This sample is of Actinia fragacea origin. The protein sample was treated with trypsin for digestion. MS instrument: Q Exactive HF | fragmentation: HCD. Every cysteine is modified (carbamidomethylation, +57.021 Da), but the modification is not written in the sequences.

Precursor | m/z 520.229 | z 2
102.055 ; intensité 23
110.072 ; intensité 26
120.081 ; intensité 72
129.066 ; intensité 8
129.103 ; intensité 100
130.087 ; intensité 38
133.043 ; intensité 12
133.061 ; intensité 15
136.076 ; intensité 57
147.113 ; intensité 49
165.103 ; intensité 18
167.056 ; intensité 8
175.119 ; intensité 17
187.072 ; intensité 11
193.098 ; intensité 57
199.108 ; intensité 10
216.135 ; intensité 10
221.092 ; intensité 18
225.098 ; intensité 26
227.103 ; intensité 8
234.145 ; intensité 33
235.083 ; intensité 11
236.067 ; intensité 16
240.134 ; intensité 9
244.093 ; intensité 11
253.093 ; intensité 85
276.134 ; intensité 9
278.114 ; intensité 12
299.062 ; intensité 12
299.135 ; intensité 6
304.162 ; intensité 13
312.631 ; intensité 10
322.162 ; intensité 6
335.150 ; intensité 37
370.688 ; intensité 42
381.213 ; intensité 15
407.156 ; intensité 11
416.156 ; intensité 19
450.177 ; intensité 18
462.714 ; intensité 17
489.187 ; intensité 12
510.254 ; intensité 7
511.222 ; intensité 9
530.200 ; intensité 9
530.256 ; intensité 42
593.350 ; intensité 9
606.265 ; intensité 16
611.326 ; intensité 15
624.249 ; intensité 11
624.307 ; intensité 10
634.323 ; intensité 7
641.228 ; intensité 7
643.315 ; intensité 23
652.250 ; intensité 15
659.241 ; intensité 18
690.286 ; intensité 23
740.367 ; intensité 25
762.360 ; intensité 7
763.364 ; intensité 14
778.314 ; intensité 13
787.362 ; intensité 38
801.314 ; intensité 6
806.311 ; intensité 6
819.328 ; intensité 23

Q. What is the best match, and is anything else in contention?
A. DHYNEFSK
Confidence in the match: 0.99

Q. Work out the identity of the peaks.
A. {"129.103": "y1-H2O", "253.093": "b2", "120.081": "immonium F", "136.076": "immonium Y", "147.113": "y1", "787.362": "y6", "130.087": "y1-NH3", "234.145": "y2", "110.072": "immonium H", "225.098": "a2", "102.055": "immonium E", "416.156": "b3", "659.241": "b5", "462.714": "y7(2+)", "381.213": "y3", "778.314": "a6", "278.114": "internal YN", "244.093": "internal NE", "235.083": "b2-H2O", "407.156": "internal YNE", "216.135": "y2-H2O", "511.222": "prec-H2O(2+)", "530.200": "b4", "510.254": "y4", "641.228": "b5-H2O", "806.311": "b6"}